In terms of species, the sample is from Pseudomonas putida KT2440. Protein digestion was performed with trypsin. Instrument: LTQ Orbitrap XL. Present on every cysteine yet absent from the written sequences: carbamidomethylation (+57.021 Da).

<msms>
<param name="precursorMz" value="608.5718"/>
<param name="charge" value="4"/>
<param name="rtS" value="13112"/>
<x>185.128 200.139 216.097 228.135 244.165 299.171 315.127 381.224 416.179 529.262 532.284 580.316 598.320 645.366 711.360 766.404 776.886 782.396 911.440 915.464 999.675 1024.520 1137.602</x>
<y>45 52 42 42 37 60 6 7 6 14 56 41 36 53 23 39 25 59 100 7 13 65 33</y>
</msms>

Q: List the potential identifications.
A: ALNLADPALTDAQLIEAMAQHPK - firm, 98%

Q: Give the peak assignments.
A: 244.165: y2+, 381.224: y3+, 580.316: y5+, 711.360: y6+, 782.396: y7+, 911.440: y8+, 1024.520: y9+, 1137.602: y10+, 776.886: y14++, 185.128: b2+, 299.171: b3+, 598.320: b6+, 766.404: b8+, 200.139: internal LN-CO, 228.135: internal LN, 315.127: internal DAQ, 416.179: internal TDAQ

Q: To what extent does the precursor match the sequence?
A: The calculated m/z equals 608.5717; accordingly, the error equals +0.2 ppm.